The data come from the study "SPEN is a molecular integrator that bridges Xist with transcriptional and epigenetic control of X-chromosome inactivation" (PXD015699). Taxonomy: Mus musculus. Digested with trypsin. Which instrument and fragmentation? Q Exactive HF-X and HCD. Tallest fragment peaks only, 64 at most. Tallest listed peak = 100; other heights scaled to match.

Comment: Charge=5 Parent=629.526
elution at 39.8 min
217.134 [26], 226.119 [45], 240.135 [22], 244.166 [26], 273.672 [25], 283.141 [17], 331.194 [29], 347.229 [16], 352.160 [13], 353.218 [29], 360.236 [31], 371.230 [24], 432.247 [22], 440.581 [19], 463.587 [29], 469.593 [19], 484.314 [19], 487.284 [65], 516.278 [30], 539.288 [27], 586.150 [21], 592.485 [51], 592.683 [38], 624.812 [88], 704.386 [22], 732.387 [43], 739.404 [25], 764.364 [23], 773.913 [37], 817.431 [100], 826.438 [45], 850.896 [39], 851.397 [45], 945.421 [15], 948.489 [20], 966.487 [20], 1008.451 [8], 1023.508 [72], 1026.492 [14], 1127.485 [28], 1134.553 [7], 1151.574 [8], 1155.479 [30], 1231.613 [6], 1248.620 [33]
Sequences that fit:
1) GRKPGAGRNPGTAVSASSPFPQGSFSGTPGSVK (0.90)
Molecular formula: C135H215N43O44; Monoisotopic mass: 3142.5908 Da; Explained intensity: 53%; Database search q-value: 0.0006; Protein: Protein AF-10 (Mllt10, O54826); Stretches of unproven order: G1-P10, G11-V14, P19-F20, S24-F25, S26-T28, P29-K33
Peaks accounted for:
| m/z | ion |
|---|---|
| 226.119 | internal PQ |
| 283.141 | internal PQG |
| 331.194 | b10^3 |
| 440.581 | b14^3 |
| 469.593 | b15^3 |
| 487.284 | y5 |
| 516.278 | b11-NH3^2 |
| 624.812 | y13^2 |
| 732.387 | y8 |
| 739.404 | b16^2 |
| 773.913 | b17-H2O^2 |
| 817.431 | b18-H2O^2 |
| 826.438 | b18^2 |
| 948.489 | b20^2 |
| 966.487 | y10 |
| 1023.508 | y11 |
| 1134.553 | y12-NH3 |
| 1151.574 | y12 |
| 1231.613 | y13-NH3 |
| 1248.620 | y13 |